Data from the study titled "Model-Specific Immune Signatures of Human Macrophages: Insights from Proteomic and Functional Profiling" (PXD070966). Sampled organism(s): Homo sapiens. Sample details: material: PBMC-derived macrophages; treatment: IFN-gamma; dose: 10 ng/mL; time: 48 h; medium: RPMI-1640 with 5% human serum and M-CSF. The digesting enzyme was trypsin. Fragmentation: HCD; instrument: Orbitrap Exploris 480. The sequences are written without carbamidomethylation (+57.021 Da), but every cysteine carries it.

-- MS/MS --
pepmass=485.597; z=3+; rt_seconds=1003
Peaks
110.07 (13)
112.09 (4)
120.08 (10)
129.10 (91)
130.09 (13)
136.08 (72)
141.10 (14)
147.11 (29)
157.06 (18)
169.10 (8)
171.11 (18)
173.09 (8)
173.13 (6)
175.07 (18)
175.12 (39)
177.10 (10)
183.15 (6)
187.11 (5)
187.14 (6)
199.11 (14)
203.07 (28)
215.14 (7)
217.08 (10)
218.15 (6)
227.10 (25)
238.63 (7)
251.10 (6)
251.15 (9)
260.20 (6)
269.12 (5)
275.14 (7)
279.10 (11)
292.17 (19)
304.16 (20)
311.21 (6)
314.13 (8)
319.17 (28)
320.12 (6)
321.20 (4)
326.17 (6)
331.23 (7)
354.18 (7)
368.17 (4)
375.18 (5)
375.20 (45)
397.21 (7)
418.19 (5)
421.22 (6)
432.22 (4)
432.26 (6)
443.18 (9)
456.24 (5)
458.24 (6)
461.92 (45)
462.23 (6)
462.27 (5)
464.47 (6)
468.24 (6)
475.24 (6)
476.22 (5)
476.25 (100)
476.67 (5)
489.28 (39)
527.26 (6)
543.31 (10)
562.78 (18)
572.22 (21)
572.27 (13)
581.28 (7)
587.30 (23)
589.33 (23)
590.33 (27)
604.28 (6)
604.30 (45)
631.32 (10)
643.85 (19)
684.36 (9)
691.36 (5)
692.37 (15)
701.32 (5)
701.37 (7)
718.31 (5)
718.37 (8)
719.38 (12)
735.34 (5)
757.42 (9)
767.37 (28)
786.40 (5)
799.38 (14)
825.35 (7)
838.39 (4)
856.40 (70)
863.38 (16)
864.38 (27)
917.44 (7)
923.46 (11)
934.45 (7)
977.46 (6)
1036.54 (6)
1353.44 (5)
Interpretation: APLHLHENPDLAK (0.90)
Formula: C65H103N19O19; Matched intensity: 23%; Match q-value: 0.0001; Stretches of unproven order: E7-N8, P9-D10
Fragment ions: 110.07 imm(H), 129.10 y1-H2O, 130.09 y1-NH3, 141.10 a2, 147.11 y1, 169.10 b2, 218.15 y2, 331.23 y3, 461.92 y12+++, 462.23 y8++, 543.31 y5, 562.78 b10++, 587.30 y10++, 643.85 y11++, 692.37 y12++, 786.40 y7, 923.46 y8, 1036.54 y9
Probably mixed in: YKPESEELTAER, charge 3, m/z 484.57; its peaks: 175.12 y1, 292.17 b2, 304.16 y2, 375.20 y3, 476.25 y4, 589.33 y5, 718.37 y6, 863.38 b7, 934.45 y8